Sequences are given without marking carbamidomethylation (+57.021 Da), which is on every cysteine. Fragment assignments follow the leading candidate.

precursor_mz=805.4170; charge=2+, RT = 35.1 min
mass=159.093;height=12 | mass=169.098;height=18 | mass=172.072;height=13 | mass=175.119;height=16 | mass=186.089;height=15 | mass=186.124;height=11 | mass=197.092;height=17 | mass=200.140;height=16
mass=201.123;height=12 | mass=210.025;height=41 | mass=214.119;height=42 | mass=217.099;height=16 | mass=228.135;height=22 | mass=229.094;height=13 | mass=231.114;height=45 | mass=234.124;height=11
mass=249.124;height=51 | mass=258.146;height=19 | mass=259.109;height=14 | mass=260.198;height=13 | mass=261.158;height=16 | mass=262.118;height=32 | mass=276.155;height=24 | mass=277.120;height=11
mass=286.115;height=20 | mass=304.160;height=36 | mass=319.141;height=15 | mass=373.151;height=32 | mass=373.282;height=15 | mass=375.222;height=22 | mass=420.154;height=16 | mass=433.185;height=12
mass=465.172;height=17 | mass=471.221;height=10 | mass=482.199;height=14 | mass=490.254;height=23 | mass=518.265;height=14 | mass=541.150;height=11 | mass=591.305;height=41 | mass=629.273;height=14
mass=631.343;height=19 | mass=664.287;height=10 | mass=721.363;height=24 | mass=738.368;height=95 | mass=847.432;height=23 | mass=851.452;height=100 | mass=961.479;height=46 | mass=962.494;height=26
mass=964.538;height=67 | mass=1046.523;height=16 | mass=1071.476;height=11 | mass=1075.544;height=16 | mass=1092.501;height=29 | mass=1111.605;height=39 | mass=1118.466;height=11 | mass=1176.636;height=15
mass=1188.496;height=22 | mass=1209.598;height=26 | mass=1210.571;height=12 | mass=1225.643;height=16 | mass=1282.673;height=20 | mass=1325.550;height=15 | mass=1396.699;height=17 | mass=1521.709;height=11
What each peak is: 276.16 = y2 +EK | 375.22 = y3 +V | 490.25 = y4 +D | 591.31 = y5 +T | 738.37 = y6 +F | 851.45 = y7 +I | 964.54 = y8 +I | 1111.61 = y9 +F | 1225.64 = y10 +N | 1282.67 = y11 +G | 1396.70 = y12 +N | 214.12 = b2 +VN | 258.15 = y2-H2O | 197.09 = b2-NH3 | 482.20 = b5-NH3 | 629.27 = b6-NH3 | 186.12 = a2 | 286.12 = internal NNG | 319.14 = internal GNF | 433.19 = internal NGNF
Proposed sequence: VNNGNFIIFTDVEK
Assignment confidence: 0.99
PTMs: none
Calculated mass: 1608.8148 Da
Mass error: +2.9 ppm
Explained intensity: 42%
Precursor neutral mass: 1608.819 Da
Stretches of unproven order: V1-N2, E13-K14

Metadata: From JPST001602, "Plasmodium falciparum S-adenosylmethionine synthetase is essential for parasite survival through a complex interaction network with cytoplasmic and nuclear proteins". The sample: organism: Plasmodium falciparum; strain: NF54; extract: streptavidin pull-down of biotinylated proteins; method: nanoLC-MS/MS Orbitrap Exploris 480 DDA positive mode. Peptides were generated by digestion with trypsin. The peptide ions were fragmented by HCD.